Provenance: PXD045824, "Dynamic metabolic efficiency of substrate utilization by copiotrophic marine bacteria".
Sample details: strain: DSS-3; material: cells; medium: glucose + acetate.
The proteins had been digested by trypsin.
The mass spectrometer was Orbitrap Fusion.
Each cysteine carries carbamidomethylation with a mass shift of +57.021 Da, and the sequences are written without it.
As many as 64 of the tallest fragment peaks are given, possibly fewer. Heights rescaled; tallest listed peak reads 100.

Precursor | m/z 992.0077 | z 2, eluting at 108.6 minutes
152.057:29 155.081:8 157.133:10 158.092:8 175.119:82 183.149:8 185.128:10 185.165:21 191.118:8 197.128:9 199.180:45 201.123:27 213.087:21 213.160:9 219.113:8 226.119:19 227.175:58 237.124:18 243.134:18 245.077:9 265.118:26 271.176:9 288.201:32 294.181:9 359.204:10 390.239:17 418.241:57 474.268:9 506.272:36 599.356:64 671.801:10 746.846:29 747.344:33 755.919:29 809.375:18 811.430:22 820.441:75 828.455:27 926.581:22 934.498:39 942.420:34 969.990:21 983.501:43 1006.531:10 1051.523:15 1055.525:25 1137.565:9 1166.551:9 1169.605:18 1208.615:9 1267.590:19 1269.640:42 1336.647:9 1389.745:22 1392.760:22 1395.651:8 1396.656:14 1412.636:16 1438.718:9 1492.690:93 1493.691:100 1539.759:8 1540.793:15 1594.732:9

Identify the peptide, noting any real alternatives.
DIDETPDRDAAAAALAVLR (99%)

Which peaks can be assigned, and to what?
158.09 is y1-NH3 | 175.12 is y1 | 201.12 is a2 | 271.18 is y2-NH3 | 288.20 is y2 | 599.36 is y12^2+ | 755.92 is y15^2+ | 811.43 is y16-H2O^2+ | 820.44 is y16^2+ | 926.58 is y10 | 934.50 is y18^2+ | 942.42 is b8 | 983.50 is p-NH3^2+ | 1392.76 is y14-NH3 | 1412.64 is b14

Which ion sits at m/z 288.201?
m/z 288.201: y2, the last 2 residues (LR), charge 1+.

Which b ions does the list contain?
b8 and b14.